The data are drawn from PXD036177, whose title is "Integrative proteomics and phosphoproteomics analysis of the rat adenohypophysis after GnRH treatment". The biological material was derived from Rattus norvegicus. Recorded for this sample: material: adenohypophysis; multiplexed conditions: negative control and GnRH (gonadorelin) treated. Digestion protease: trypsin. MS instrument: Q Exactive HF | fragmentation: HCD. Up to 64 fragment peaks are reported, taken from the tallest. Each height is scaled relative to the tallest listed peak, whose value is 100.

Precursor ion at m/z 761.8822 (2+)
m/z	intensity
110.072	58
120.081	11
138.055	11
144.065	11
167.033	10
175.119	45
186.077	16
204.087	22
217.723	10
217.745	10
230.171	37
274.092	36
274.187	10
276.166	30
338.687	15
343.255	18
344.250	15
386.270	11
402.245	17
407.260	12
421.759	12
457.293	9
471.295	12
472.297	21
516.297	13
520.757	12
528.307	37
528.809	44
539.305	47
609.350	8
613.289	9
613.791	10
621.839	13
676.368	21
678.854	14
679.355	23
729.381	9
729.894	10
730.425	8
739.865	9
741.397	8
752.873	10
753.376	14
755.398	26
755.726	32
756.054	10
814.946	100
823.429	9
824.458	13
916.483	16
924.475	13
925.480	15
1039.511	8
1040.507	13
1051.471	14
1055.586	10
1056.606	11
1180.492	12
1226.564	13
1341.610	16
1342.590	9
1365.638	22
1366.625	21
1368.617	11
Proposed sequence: (tmt)-LEHTFC(cam)TETR
Conf.: tentative, 60%
Measured neutral mass: 1521.750 Da
Interpreted peaks: 110.072 imm. H; 175.119 y1; 230.171 tag ion; 276.166 y2; 472.297 b2; 343.255 b1; 753.376 p-NH3++; 1051.471 y8; 120.081 imm. F; 752.873 p-H2O++; 609.350 b3